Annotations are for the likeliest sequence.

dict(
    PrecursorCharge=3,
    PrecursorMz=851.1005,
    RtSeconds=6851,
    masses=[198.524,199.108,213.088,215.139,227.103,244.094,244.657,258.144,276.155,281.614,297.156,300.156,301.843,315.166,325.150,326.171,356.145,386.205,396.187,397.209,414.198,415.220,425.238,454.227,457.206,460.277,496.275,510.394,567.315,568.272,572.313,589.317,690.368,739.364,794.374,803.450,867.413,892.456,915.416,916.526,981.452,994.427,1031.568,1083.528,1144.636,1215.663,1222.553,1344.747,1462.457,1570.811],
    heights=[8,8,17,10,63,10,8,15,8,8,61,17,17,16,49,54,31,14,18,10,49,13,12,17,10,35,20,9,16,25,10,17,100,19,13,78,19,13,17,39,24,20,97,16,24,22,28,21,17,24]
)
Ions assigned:
199.108 int(PE-CO)
213.088 int(PD)
215.139 int(IT)
227.103 int(PE)
244.094 b3
258.144 y2-H2O
276.155 y2
300.156 int(ALD)
325.150 b4-H2O
326.171 int(PDI)
356.145 int(PEE)
386.205 a5
396.187 b5-H2O
397.209 int(APDI)
414.198 b5
415.220 int(ITEA)
454.227 int(PDIQ)
460.277 y4
568.272 int(PDIQN)
589.317 y5
690.368 y6
739.364 b8
803.450 y7
867.413 b9
916.526 y8
981.452 b10
1031.568 y9
1144.636 y10
1215.663 y11
1344.747 y12
1570.811 y14
Candidate: EGGVAPDIQNPEEALDLITEAIEK (prob. 0.99)
Elemental formula: C110H179N27O42 | Mass error: +3.8 ppm | Share of listed intensity explained: 75% | Protein: Enolase (SMACR_00379, A0A8S8ZQ61) | Location: 211-234 | Organism: Sordaria macrospora | Termini: one end was not made by the enzyme | Residues whose order the peaks leave open: E1-G3, V4-A5, P6-I8, P11-E12, A21-I22, E23-K24

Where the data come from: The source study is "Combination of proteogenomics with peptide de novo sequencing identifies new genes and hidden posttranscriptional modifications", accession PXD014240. Sample origin: Sordaria macrospora. Protease: trypsin.